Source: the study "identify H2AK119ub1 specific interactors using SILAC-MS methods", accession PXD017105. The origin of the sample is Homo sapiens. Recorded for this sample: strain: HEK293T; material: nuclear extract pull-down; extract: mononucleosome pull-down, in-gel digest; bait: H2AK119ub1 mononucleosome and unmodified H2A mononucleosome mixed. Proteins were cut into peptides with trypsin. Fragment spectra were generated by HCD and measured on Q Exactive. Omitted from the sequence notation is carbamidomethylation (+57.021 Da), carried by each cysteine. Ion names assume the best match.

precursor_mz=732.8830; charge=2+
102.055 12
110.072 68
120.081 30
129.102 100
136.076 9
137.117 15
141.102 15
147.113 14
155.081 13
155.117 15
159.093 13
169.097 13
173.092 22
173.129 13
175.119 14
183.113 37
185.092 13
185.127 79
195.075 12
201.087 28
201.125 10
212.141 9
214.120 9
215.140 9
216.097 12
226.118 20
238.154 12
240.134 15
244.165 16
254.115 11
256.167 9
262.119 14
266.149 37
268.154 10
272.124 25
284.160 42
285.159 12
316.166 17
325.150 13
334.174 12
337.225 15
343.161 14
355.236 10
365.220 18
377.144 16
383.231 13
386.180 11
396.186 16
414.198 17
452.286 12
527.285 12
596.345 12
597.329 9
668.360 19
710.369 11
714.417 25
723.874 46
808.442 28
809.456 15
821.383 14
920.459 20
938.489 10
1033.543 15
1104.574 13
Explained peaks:
- 102.055: a(1)
- 173.092: a(2)
- 185.127: y(1)
- 201.087: b(2)
- 214.120: internal AAA
- 254.115: b(3)-H2O
- 256.167: internal AAL
- 272.124: b(3)
- 325.150: b(4)-H2O
- 343.161: b(4)
- 355.236: internal AALV
- 396.186: b(5)-H2O
- 414.198: b(5)
- 452.286: y(3)
- 527.285: b(6)
- 668.360: y(12)²⁺
- 710.369: y(5)
- 723.874: parent-H2O²⁺
- 938.489: y(7)
Matches:
- EAAAALVEEETR[Label:13C(6)15N(4)]R[Label:13C(6)15N(4)]	almost certain
Modifications: a heavy SILAC label on R12 and a heavy SILAC label on R13
Molecular formula: C47[13C]12H101N11[15N]8O23
Cleavages seen: 9 of 12
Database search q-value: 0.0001
Species: Homo sapiens
Order not shown by the fragments: V7-E8, T11-R12